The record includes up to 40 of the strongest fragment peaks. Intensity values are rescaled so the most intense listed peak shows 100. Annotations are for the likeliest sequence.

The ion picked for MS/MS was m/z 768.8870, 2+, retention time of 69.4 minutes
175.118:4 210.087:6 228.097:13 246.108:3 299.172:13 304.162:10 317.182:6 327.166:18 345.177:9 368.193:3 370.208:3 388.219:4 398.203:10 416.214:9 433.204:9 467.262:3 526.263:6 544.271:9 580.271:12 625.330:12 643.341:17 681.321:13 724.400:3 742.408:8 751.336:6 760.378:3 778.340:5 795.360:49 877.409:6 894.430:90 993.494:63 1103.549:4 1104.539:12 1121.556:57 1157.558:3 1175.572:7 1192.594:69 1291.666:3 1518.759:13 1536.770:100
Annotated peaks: 175.118 y1 +R | 304.162 y2 +E | 433.204 y3 +E | 580.271 y4 +F | 681.321 y5 +T | 795.360 y6 +N | 894.430 y7 +V | 993.494 y8 +V | 1121.556 y9 +Q | 1192.594 y10 +A | 1291.666 y11 +V | 246.108 b3 +ASS | 345.177 b4 +V | 416.214 b5 +A | 544.271 b6 +Q | 643.341 b7 +V | 742.408 b8 +V | 778.340 y6-NH3 | 877.409 y7-NH3 | 1103.549 y9-H2O | 1104.539 y9-NH3 | 1175.572 y10-NH3 | 228.097 b3-H2O | 327.166 b4-H2O | 398.203 b5-H2O | 526.263 b6-H2O | 625.330 b7-H2O | 724.400 b8-H2O | 317.182 a4 | 388.219 a5 | 760.378 precursor-NH3 2+ | 1536.770 precursor | 299.172 int VAQ
Candidate: ASSVAQVVNTFEER 0.99
Explained intensity: 94%
Cleavages seen: 11 of 13
Observed mass: 1535.759 Da
Stretches of unproven order: A1-S3

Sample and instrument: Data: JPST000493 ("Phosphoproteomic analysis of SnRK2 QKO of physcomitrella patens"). The protease here was trypsin. Acquisition was done on TripleTOF 5600.